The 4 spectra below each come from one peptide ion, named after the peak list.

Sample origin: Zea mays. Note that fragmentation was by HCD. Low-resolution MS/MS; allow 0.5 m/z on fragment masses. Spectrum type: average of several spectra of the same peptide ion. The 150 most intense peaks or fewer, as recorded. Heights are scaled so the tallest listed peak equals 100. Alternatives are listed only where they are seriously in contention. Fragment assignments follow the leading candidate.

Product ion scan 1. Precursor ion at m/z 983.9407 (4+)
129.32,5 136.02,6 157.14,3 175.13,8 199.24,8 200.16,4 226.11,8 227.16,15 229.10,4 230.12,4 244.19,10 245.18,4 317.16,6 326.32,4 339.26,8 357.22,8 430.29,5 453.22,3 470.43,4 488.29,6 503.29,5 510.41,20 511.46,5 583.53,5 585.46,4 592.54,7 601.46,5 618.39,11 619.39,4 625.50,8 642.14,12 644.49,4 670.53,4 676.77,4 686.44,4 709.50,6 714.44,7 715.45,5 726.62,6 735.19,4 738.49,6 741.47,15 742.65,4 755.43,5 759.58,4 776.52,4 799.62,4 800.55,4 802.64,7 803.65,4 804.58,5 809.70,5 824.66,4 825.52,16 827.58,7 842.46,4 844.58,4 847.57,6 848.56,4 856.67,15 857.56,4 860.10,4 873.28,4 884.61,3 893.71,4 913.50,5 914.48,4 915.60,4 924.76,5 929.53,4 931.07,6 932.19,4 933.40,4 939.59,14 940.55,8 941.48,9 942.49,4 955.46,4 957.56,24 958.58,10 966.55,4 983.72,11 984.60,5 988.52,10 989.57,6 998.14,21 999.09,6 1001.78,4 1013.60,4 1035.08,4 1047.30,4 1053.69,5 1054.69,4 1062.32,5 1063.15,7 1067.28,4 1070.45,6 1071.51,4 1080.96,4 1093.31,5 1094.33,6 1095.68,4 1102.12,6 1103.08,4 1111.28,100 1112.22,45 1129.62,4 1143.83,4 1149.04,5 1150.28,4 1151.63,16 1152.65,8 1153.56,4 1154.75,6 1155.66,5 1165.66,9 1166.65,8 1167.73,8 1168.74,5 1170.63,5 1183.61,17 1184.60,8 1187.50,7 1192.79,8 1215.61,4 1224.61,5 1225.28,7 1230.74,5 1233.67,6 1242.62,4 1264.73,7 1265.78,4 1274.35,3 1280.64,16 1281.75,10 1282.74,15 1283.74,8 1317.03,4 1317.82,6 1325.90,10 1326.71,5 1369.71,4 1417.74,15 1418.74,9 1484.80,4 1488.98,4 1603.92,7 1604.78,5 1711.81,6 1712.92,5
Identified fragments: {"175.13": "y1", "227.16": "b2-NH3", "244.19": "b2", "339.26": "b3-H2O", "357.22": "b3", "470.43": "b4", "510.41": "y4", "511.46": "y4+i", "642.14": "b11²⁺", "738.49": "y6", "741.47": "y17³⁺", "825.52": "y7", "842.46": "b7", "939.59": "b8-H2O", "957.56": "b8", "958.58": "b8+i", "988.52": "y8", "989.57": "y8+i", "998.14": "y15²⁺", "1111.28": "y17²⁺", "1151.63": "y9", "1152.65": "y9+i", "1165.66": "b10-H2O or b20²⁺", "1183.61": "b10", "1184.60": "b10+i", "1264.73": "b11-H2O", "1280.64": "y10", "1281.75": "y10+i", "1282.74": "b11 or y20²⁺", "1369.71": "b12", "1417.74": "y11", "1418.74": "y11+i", "1484.80": "b13"}
Sequence: ENLISREDPEVSDN(deam)LPEFEDWHEYYSLDATYR [0.99]

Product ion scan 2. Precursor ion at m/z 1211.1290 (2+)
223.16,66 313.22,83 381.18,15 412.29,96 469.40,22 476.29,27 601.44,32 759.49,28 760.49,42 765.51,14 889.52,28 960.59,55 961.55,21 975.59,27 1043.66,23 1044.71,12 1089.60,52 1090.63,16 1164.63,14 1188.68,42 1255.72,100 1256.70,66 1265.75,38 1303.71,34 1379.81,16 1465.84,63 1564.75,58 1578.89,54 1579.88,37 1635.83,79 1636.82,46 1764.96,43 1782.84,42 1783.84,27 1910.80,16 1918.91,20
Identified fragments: {"412.29": "b5-NH3", "601.44": "y5", "1043.66": "b11", "1044.71": "b11+i", "1164.63": "y10", "1265.75": "y11", "1465.84": "y13", "1578.89": "y14", "1579.88": "y14+i", "1764.96": "y16"}
Sequence: AASAQEVSVLSLTDDAVYKPQTK [0.90]

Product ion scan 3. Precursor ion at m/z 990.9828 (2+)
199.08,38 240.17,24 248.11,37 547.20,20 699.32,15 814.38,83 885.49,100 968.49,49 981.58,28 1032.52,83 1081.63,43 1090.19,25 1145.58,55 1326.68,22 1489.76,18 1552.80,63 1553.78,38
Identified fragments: {"248.11": "y2", "814.38": "y8", "885.49": "y9", "981.58": "p-H2O²⁺", "1032.52": "y10", "1145.58": "y11", "1552.80": "y14", "1553.78": "y14+i"}
Sequence: AATGQYEDLM(ox)AAGIIDPTK [0.90]

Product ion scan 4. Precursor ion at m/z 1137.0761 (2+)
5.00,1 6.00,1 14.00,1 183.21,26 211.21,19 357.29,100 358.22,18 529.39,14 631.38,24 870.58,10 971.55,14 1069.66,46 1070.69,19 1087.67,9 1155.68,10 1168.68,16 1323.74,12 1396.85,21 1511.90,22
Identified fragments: {"357.29": "y3", "358.22": "y3+i", "631.38": "b5-H2O", "870.58": "y15²⁺", "1069.66": "y9", "1070.69": "y9+i", "1168.68": "y10", "1323.74": "b11-H2O", "1396.85": "y12", "1511.90": "y13"}
Sequence: ELQYDLDNNVHYLDIAPLK [0.90]